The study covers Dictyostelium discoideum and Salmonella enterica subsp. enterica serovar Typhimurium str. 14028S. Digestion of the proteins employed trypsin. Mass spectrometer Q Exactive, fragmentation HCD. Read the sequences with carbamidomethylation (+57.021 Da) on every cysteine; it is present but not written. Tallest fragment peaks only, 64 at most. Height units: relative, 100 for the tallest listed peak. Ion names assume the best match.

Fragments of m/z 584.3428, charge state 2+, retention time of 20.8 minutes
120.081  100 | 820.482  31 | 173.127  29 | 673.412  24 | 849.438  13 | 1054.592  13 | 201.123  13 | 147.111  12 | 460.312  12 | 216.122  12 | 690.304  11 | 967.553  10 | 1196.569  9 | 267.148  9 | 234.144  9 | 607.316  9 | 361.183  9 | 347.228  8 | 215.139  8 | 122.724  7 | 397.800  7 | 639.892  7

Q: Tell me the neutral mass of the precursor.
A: First m/z − 1.00728, then × 2: 1166.671 Da.

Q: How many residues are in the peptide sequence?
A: 10 residues long.

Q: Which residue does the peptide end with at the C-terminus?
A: K (lysine).

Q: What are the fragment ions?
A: 147.111 y1, 234.144 y2, 347.228 y3, 460.312 y4, 673.412 y6, 820.482 y7, 967.553 y8, 1054.592 y9, 201.123 b2, 173.127 a2, 361.183 int. FNV, 120.081 F immonium

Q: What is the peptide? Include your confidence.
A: LSFFNVLLSK
How sure: 99%

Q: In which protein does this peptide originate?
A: Probable glutamate--tRNA ligase, cytoplasmic (gluS, Q54KB8, Dictyostelium discoideum), residues 454 to 463.

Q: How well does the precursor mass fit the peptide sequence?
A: theoretical_mz=584.3422; error=+0.9 ppm.

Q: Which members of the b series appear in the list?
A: b2.

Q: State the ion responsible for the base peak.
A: mz=120.081; ion=F immonium; description=the immonium ion of phenylalanine